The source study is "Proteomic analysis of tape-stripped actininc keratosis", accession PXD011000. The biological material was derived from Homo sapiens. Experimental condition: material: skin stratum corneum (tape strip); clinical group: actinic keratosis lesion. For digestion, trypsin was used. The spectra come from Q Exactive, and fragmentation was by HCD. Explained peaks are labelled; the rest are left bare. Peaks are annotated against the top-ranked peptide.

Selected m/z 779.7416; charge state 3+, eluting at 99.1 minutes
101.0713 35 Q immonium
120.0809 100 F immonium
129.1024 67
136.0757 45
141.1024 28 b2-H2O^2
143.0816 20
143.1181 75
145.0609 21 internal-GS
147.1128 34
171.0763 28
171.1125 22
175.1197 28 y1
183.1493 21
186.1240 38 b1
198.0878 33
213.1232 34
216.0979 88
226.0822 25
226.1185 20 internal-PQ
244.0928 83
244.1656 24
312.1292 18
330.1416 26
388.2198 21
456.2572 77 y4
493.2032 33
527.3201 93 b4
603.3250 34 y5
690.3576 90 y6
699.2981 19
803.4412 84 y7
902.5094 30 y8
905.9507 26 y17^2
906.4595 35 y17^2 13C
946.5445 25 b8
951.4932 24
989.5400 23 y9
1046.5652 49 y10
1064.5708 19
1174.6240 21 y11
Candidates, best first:
- [Carbamidomethyl]-KLVEPPPQGC[Carbamidomethyl]QGSVISFPSPR (prob. 0.65)
- KLVE[Carbamidomethyl]PPPQGC[Carbamidomethyl]QGSVISFPSPR (prob. 0.10)
Precursor neutral mass: 2336.203 Da